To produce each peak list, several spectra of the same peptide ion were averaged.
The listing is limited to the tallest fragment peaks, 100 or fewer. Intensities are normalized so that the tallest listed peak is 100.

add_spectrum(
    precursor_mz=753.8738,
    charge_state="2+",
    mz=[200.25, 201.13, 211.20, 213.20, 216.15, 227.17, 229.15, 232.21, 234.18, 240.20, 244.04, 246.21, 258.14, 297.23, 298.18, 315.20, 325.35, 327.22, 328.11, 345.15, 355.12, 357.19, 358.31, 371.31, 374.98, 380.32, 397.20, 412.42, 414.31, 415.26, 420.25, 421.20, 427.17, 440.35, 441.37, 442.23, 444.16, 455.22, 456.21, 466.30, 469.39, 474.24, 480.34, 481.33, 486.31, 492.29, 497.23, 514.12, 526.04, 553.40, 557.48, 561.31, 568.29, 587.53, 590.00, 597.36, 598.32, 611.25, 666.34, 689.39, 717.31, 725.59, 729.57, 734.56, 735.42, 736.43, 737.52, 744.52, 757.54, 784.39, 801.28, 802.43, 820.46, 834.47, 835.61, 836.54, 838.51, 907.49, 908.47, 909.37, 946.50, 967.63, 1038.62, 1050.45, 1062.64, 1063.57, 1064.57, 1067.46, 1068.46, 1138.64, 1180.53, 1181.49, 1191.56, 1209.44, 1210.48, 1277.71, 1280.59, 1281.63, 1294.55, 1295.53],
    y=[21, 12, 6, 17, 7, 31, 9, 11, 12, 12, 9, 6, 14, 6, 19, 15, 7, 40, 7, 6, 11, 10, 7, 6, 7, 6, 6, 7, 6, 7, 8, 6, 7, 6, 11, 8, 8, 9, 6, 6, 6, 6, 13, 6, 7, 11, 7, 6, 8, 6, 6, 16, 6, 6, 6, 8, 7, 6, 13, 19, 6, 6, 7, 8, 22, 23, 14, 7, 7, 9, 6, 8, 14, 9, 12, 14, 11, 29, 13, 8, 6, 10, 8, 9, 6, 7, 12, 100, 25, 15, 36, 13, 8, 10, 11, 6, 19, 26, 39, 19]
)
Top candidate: VINIC[Carbamidomethyl]SMQSELGR
Conf.: 99%
PTMs: carbamidomethylation on C5
Elemental formula: C61H107N19O21S2
Calculated monoisotopic mass: 1505.7330 Da
Matched intensity: 36%
Protein's organism: Escherichia coli
Fragment assignments: 232.21 [y2], 474.24 [y4], 561.31 [y5], 689.39 [y6], 820.46 [y7], 907.49 [y8], 1067.46 [y9], 1180.53 [y10], 1294.55 [y11], 213.20 [b2], 327.22 [b3], 440.35 [b4], 946.50 [b8], 802.43 [y7-H2O], 1050.45 [y9-NH3], 801.28 [b7-NH3], 908.47 [y8+i], 1068.46 [y9+i], 1181.49 [y10+i], 1295.53 [y11+i]

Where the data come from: Organism of origin: Escherichia coli. How were the ions fragmented? By HCD. Fragment tolerance: 0.5 m/z.